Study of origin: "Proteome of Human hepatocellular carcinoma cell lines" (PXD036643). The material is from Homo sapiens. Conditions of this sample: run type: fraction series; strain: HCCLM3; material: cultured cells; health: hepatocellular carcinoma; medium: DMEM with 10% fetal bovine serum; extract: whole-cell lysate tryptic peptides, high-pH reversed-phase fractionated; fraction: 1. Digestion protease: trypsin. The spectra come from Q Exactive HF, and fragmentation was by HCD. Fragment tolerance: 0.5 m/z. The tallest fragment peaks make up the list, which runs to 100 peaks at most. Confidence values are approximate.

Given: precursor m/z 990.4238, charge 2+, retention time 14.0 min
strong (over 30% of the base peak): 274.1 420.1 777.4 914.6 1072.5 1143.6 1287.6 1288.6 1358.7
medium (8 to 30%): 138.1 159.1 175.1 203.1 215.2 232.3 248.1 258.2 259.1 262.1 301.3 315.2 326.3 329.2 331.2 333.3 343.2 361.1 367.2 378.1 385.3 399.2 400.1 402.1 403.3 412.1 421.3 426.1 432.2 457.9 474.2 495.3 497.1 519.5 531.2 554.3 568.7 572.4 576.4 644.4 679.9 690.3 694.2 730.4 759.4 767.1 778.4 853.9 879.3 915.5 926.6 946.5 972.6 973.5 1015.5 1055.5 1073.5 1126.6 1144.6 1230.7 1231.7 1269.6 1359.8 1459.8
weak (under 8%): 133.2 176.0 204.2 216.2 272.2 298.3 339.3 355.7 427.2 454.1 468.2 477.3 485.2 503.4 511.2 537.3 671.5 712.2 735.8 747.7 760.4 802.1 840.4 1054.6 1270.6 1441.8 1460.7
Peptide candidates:
* SDASC(+57.02)TAGSAGTHSNGVSTGR (prob. 99%)
Mods: carbamidomethylation on C5
Monoisotopic mass: 1978.8399 Da
Matched intensity: 63%
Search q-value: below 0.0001
Protein's organism: Homo sapiens
Stretches of unproven order: S1-D2, G16-V17, T19-R21
Ions assigned: 333.3 (y3), 420.1 (y4), 576.4 (y6), 690.3 (y7), 777.4 (y8), 914.6 (y9), 1015.5 (y10), 1072.5 (y11), 1143.6 (y12), 572.4 (y12^2+), 1230.7 (y13), 1287.6 (y14), 644.4 (y14^2+), 1358.7 (y15), 679.9 (y15^2+), 1459.8 (y16), 730.4 (y16^2+), 203.1 (b2), 274.1 (b3), 361.1 (b4), 315.2 (y3-H2O), 759.4 (y8-H2O), 1054.6 (y11-H2O), 1055.5 (y11-NH3), 1269.6 (y14-H2O), 1441.8 (y16-H2O), 343.2 (b4-H2O), 175.1 (a2 or y1), 421.3 (y4 isotope), 778.4 (y8 isotope), 915.5 (y9 isotope), 1073.5 (y11 isotope), 1144.6 (y12 isotope), 1231.7 (y13 isotope), 1288.6 (y14 isotope), 1359.8 (y15 isotope), 1460.7 (y16 isotope)